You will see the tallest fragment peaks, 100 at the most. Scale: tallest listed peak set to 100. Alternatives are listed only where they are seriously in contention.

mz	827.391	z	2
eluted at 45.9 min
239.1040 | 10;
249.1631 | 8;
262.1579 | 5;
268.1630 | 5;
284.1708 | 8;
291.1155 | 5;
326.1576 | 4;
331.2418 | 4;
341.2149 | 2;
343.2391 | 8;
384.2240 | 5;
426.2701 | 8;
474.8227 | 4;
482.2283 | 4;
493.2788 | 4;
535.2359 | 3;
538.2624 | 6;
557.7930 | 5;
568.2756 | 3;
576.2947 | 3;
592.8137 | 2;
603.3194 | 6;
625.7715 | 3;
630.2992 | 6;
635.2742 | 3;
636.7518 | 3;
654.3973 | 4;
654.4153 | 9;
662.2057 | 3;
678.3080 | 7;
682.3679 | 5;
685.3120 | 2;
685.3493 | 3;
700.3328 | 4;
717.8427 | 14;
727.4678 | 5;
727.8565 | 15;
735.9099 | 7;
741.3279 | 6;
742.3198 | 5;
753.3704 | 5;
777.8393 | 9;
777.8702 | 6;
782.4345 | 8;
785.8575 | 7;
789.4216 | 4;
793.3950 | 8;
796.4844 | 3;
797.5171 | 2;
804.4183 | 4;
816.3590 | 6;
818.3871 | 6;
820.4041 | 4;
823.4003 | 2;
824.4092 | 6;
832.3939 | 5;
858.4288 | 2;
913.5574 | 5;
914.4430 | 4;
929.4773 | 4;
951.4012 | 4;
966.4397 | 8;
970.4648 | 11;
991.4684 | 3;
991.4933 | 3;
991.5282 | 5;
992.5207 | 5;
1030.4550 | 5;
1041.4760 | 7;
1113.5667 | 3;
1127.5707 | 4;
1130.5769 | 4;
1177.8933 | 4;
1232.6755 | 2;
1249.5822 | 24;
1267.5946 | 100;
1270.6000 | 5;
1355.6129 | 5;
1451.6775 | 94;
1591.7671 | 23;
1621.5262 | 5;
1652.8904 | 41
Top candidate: TTPSPEAFADVFESR [highly likely, 90%]
Modified residues: none
Chemical formula: C73H108N18O26
Bonds covered: 5 of 14
Species: Caulobacter vibrioides
Observed mass: 1652.767 Da
Residues the ladder does not order: P3-S4, P5-A7, A9-V11, F12-R15
Peaks accounted for:
mz,ion
482.2283,int. PSPEA
538.2624,y4
818.3871,p-18^2
823.4003,y7
970.4648,y8
1249.5822,y11-18
1267.5946,y11
1451.6775,y13

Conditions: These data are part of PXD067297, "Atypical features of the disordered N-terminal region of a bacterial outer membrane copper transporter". The biological material was derived from Caulobacter vibrioides NA1000. Conditions of this sample: strain: NA1000; medium: PYE. Protease used: trypsin. Tandem mass spectra were obtained on timsTOF Pro.